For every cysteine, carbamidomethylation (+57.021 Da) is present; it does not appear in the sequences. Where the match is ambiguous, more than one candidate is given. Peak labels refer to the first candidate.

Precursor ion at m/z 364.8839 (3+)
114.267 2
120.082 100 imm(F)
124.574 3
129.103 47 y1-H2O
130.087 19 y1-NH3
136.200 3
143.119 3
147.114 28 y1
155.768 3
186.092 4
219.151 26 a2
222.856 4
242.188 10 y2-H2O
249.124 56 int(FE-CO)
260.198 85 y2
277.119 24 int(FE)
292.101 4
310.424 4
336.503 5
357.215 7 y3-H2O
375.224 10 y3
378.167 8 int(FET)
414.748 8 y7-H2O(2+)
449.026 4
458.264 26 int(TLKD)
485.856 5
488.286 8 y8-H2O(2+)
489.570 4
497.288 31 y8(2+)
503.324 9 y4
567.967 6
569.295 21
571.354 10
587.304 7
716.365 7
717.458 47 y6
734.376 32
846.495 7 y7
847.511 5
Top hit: VFETLKDLK (99%)
Formula: C51H85N11O15 | Calculated mass: 1091.6227 Da | Explained intensity: 80% | Bonds covered: 7 of 8 | Source protein: Toll-like receptor 5 (TLR5, O60602) | Residues: 307-315 | Stretches of unproven order: T4-L5

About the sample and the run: Origin (species): Homo sapiens. The protein sample was treated with trypsin for digestion. Peptides were fragmented with HCD.